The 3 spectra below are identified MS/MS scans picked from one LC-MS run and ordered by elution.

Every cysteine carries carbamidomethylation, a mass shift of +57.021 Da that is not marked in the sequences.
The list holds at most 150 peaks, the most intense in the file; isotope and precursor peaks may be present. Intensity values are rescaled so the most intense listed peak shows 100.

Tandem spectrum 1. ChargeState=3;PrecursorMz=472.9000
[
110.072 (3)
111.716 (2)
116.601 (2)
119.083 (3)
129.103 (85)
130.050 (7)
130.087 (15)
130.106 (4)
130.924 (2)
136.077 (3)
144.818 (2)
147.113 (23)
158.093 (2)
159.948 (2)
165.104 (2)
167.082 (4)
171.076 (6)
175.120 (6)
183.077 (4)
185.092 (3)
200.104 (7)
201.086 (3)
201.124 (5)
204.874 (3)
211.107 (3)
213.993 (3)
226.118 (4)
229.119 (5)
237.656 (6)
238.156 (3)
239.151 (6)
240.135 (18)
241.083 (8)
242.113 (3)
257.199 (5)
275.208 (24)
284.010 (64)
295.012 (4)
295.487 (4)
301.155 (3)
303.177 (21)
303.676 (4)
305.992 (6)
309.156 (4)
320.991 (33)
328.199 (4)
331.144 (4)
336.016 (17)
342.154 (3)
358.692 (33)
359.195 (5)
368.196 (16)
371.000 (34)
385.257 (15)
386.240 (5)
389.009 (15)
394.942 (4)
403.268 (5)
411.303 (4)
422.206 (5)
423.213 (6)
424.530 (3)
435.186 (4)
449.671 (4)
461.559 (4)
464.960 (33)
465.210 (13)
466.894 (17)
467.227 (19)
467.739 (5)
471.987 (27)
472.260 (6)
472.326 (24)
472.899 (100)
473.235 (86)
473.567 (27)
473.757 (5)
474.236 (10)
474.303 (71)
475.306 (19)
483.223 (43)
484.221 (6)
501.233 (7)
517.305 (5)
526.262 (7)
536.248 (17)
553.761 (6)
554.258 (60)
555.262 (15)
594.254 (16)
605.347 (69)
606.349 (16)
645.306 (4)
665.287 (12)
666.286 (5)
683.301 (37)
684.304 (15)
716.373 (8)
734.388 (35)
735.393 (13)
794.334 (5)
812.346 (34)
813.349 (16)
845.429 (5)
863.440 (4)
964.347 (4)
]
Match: (-17.03)-QAKGDAEEMAQKK 99%
Peak annotations: {"147.11": "y1", "275.21": "y2", "403.27": "y3", "237.66": "y4^2", "605.35": "y5", "303.18": "y5^2", "734.39": "y6", "863.44": "y7", "467.74": "y8^2", "553.76": "y10^2", "183.08": "b2", "368.20": "b4", "483.22": "b5", "242.11": "b5^2", "554.26": "b6", "683.30": "b7", "342.15": "b7^2", "812.35": "b8", "129.10": "y1-H2O", "130.09": "y1-NH3", "257.20": "y2-H2O", "385.26": "y3-H2O", "386.24": "y3-NH3", "716.37": "y6-H2O", "358.69": "y6-H2O^2", "845.43": "y7-H2O", "423.21": "y7-H2O^2", "465.21": "b5-H2O", "536.25": "b6-H2O", "665.29": "b7-H2O", "794.33": "b8-H2O", "526.26": "a6", "466.89": "precursor-H2O^3", "467.23": "precursor-NH3^3", "472.90": "precursor^3", "200.10": "int(AQ)", "201.09": "int(AE)", "328.20": "int(AQK)", "331.14": "int(MAQ)", "130.11": "y1-H2O isotope", "238.16": "y4^2 isotope", "303.68": "y5^2 isotope", "359.20": "y6-H2O^2 isotope", "473.24": "precursor^3 isotope", "473.57": "precursor^3 2nd isotope", "555.26": "b6 isotope", "606.35": "y5 isotope", "666.29": "b7-H2O isotope", "684.30": "b7 isotope", "735.39": "y6 isotope", "813.35": "b8 isotope"}

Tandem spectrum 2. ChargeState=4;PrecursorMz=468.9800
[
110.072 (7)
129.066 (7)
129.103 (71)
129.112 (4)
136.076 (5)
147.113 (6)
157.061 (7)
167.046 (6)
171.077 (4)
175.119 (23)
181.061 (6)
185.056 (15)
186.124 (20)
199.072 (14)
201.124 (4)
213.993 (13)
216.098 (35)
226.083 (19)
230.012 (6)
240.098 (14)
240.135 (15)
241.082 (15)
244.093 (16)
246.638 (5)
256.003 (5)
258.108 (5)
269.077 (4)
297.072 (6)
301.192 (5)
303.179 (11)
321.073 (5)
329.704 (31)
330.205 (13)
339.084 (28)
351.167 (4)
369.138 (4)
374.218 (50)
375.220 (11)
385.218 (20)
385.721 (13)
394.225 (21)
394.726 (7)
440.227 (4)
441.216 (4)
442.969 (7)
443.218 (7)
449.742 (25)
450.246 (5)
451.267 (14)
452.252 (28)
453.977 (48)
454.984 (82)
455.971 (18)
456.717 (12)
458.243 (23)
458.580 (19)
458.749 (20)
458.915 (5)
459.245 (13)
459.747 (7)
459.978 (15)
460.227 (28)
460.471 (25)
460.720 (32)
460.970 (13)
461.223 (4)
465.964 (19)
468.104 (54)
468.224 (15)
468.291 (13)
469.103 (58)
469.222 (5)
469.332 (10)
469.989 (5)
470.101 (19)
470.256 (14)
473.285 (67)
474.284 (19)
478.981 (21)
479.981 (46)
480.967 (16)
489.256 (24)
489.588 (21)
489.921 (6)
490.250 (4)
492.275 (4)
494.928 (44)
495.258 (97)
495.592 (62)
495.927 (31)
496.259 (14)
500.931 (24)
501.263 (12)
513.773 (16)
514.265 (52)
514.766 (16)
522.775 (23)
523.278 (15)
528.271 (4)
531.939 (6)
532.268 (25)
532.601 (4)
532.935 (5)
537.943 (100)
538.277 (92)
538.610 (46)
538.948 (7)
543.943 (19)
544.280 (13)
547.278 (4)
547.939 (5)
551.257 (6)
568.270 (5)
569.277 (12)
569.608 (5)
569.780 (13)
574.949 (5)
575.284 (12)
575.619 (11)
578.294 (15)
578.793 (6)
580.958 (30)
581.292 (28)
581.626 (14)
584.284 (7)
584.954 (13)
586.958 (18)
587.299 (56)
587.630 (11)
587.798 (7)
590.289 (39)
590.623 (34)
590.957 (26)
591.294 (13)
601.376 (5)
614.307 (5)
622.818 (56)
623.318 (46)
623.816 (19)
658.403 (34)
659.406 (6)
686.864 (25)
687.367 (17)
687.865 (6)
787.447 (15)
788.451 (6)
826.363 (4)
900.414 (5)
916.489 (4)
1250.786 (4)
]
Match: NEEQKAEQEEGKVAQR 90%
Peak annotations: {"175.12": "y1", "303.18": "y2", "374.22": "y3", "473.29": "y4", "601.38": "y5", "301.19": "y5^2", "658.40": "y6", "329.70": "y6^2", "787.45": "y7", "394.23": "y7^2", "916.49": "y8", "522.78": "y9^2", "587.30": "y10^2", "622.82": "y11^2", "686.86": "y12^2", "458.24": "y12^3", "500.93": "y13^3", "543.94": "y14^3", "586.96": "y15^3", "244.09": "b2", "385.22": "y7-H2O^2", "449.74": "y8-H2O^2", "513.77": "y9-H2O^2", "514.27": "y9-NH3^2", "578.29": "y10-H2O^2", "614.31": "y11-NH3^2", "226.08": "b2-H2O", "216.10": "a2", "129.11": "imm. R", "330.21": "y6^2 isotope", "375.22": "y3 isotope", "385.72": "y7-H2O^2 isotope", "394.73": "y7^2 isotope", "450.25": "y8-H2O^2 isotope", "458.58": "y12^3 isotope", "458.92": "y12^3 2nd isotope", "474.28": "y4 isotope", "501.26": "y13^3 isotope", "514.77": "y9-NH3^2 isotope", "523.28": "y9^2 isotope", "544.28": "y14^3 isotope", "578.79": "y10-H2O^2 isotope", "587.80": "y10^2 isotope", "623.32": "y11^2 isotope", "623.82": "y11^2 2nd isotope", "659.41": "y6 isotope", "687.37": "y12^2 isotope", "687.87": "y12^2 2nd isotope", "788.45": "y7 isotope"}

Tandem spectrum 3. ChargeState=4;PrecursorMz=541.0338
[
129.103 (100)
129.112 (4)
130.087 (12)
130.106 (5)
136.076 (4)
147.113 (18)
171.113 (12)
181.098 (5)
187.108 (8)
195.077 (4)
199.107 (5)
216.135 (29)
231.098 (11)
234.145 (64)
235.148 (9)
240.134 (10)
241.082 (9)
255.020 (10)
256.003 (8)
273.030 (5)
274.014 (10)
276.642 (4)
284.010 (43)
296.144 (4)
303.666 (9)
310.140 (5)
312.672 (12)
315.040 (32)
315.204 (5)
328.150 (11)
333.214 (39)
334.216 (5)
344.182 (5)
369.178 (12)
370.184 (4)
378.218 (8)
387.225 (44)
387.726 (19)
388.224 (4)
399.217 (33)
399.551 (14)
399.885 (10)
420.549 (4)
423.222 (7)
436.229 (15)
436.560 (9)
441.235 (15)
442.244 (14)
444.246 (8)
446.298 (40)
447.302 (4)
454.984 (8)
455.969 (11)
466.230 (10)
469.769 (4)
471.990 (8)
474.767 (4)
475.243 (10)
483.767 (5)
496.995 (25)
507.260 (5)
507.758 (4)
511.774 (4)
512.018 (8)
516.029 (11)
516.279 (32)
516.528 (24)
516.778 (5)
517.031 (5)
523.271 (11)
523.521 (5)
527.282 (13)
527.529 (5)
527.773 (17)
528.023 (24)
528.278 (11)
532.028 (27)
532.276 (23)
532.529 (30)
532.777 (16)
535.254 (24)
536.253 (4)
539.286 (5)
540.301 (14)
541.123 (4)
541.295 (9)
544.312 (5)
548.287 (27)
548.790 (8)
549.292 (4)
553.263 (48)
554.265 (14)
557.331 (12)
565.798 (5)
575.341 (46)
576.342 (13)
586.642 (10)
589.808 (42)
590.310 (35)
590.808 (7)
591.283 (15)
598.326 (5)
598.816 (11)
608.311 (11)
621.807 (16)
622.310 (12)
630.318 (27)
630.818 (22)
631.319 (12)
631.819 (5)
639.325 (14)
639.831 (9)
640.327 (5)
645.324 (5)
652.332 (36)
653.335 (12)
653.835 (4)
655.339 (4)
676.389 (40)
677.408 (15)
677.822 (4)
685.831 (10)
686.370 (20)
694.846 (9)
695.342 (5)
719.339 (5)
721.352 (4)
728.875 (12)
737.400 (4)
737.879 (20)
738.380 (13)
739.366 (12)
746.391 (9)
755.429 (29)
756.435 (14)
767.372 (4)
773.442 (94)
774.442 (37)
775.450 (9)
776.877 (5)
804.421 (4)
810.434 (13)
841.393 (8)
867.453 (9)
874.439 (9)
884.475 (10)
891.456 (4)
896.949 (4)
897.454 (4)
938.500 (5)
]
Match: EEKPSVSKVEM(+15.99)QPTELVSK 90%
Peak annotations: {"147.11": "y1", "234.15": "y2", "333.21": "y3", "446.30": "y4", "575.34": "y5", "676.39": "y6", "773.44": "y7", "387.23": "y7^2", "746.39": "y13^2", "694.85": "b12^2", "129.10": "y1-H2O", "130.09": "y1-NH3", "216.14": "y2-H2O", "315.20": "y3-H2O", "557.33": "y5-H2O", "755.43": "y7-H2O", "378.22": "y7-H2O^2", "884.48": "y8-NH3", "442.24": "y8-H2O^2", "630.32": "y11-NH3^2", "737.88": "y13-NH3^2", "241.08": "b2-H2O", "369.18": "b3-H2O", "466.23": "b4-H2O", "553.26": "b5-H2O", "652.33": "b6-H2O", "739.37": "b7-H2O", "867.45": "b8-H2O", "483.77": "b9-H2O^2", "548.29": "b10-H2O^2", "621.81": "b11-H2O^2", "685.83": "b12-H2O^2", "231.10": "a2", "171.11": "int(PT-CO)", "181.10": "int(PT-H2O)", "187.11": "int(SV)", "199.11": "int(PT)", "310.14": "int(PTE-H2O)", "328.15": "int(PTE)", "344.18": "int(TEL)", "441.24": "int(PTEL)", "444.25": "int(SKVE)", "540.30": "int(PTELV)", "130.11": "y1-H2O isotope", "235.15": "y2 isotope", "334.22": "y3 isotope", "370.18": "b3-H2O isotope", "387.73": "y7^2 isotope", "388.22": "y7^2 2nd isotope", "447.30": "y4 isotope", "548.79": "b10-H2O^2 isotope", "549.29": "b10-H2O^2 2nd isotope", "554.27": "b5-H2O isotope", "576.34": "y5 isotope", "622.31": "b11-H2O^2 isotope", "630.82": "y11-NH3^2 isotope", "631.32": "y11-NH3^2 2nd isotope", "631.82": "y11-NH3^2 3rd isotope", "653.34": "b6-H2O isotope", "695.34": "b12^2 isotope", "738.38": "y13-NH3^2 isotope", "756.44": "y7-H2O isotope", "774.44": "y7 isotope", "775.45": "y7 2nd isotope"}

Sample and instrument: Sample origin: Homo sapiens. The proteins underwent trypsin digestion. Fragmented using HCD.